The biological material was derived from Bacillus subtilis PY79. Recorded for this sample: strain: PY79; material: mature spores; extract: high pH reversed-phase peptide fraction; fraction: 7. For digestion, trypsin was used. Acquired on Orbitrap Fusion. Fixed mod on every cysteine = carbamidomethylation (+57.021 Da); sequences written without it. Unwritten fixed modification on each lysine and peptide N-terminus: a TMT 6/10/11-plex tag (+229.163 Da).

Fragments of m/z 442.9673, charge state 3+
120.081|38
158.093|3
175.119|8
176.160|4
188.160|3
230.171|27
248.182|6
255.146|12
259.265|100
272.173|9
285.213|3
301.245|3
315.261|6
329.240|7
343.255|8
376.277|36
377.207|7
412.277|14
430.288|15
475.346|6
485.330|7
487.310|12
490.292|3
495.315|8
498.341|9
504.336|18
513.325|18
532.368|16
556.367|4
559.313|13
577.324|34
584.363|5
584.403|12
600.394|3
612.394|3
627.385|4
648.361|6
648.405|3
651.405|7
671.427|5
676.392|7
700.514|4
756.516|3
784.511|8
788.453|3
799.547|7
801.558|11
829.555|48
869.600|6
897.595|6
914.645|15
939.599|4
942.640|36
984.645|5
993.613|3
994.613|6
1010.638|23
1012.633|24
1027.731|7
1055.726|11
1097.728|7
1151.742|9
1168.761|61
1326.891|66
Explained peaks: {"y1": 175.119, "y2": 272.173, "y4": 498.341, "y5": 627.385, "y6": 984.645, "b1": 343.255, "b2": 700.514, "b3": 829.555, "b4": 942.640, "b5": 1055.726, "y1-NH3": 158.093, "y2-NH3": 255.146, "a1": 315.261, "a3": 801.558, "a4": 914.645, "a5": 1027.731, "parent": 1326.891, "whole tag": 230.171}
Putative IDs:
  LKELIPR (confidence 0.99)
PTMs: only the fixed ones
Theoretical neutral mass: 1325.8801 Da
Mass error: +0.0 ppm
Backbone bonds with an ion: 6 of 6
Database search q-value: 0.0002
Precursor neutral mass: 1325.880 Da